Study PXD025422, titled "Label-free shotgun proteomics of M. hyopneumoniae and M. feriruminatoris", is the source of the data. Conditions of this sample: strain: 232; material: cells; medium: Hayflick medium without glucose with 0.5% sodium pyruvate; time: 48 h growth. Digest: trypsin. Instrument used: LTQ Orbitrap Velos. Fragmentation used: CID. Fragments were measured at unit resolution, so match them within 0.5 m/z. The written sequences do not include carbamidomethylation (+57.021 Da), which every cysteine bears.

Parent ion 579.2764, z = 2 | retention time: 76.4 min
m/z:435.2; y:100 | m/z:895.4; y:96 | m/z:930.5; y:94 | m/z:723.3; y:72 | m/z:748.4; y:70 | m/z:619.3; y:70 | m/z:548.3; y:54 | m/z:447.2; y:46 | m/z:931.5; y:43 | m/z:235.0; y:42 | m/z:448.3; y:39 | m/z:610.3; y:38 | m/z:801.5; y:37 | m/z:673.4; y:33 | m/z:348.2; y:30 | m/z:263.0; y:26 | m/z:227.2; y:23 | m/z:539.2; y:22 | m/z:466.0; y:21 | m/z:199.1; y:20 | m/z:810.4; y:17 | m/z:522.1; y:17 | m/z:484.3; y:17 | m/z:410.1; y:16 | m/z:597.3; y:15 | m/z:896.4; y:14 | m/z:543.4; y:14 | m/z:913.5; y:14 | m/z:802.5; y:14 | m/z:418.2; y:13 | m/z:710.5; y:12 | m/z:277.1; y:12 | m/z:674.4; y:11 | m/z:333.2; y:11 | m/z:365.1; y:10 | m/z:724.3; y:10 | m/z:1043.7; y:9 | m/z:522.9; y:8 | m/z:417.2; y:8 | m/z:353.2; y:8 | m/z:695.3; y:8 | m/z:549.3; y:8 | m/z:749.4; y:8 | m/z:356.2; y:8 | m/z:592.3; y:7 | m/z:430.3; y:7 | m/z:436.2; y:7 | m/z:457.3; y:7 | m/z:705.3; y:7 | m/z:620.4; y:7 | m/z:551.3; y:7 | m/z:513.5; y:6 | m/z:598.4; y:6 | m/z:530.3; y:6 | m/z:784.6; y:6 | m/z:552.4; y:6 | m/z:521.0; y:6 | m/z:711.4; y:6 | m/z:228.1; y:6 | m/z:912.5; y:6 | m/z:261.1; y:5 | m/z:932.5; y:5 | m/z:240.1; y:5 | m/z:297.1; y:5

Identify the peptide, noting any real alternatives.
{"DFFEAISSNK": "confident, 99%"}

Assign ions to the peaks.
a2: 235.0
y2: 261.1
b2: 263.0
y3: 348.2
b3: 410.1
y4-H2O: 417.2
y4-NH3: 418.2
y4: 435.2
y4+i: 436.2
y5-H2O: 530.3
b4: 539.2
y5: 548.3
y5+i: 549.3
b5-H2O: 592.3
b5: 610.3
y6: 619.3
y6+i: 620.4
a6: 695.3
b6-H2O: 705.3
b6: 723.3
b6+i: 724.3
y7: 748.4
y7+i: 749.4
b7: 810.4
y8: 895.4
y8+i: 896.4

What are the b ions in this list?
b2, b3, b4, b5, b6 and b7.